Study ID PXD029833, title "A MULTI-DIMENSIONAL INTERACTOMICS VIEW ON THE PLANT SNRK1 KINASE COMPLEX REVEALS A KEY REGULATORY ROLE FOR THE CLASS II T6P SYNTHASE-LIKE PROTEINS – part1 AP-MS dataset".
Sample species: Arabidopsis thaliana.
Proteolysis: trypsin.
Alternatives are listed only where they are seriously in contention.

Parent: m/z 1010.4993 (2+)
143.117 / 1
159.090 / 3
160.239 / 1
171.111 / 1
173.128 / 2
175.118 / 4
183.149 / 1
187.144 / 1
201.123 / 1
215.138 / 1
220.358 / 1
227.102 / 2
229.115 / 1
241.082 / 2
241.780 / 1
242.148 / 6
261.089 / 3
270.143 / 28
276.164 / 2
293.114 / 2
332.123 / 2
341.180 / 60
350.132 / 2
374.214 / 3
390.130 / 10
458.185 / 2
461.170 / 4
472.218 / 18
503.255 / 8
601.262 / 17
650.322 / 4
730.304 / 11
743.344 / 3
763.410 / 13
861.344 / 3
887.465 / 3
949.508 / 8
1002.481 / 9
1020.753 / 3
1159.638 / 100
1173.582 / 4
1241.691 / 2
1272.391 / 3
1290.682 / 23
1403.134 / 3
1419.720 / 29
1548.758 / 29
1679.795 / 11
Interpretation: [Acetyl]-GGLAMEEMPLSVLFEQAR
P(correct): 99%
Modified residues: acetylation on the N-terminus
Calculated mass: 2018.9805 Da
Backbone bonds with an ion: 12 of 17
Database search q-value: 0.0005
Residues whose order the peaks leave open: G1-L3, P9-L10, S11-V12, Q16-A17
Matched peaks: GL-CO internal 143.117, GL internal 171.111, LS-CO internal 173.128, y1 175.118, LS internal 201.123, a3 242.148, ME internal 261.089, b3 270.143, AME internal 332.123, b4 341.180, y3 374.214, MEE internal 390.130, AMEE internal 461.170, b5 472.218, y4 503.255, b6 601.262, y5 650.322, b7 730.304, y6 763.410, b8 861.344, y8 949.508, y10 1159.638, y11 1290.682, y12 1419.720, y13 1548.758, y14 1679.795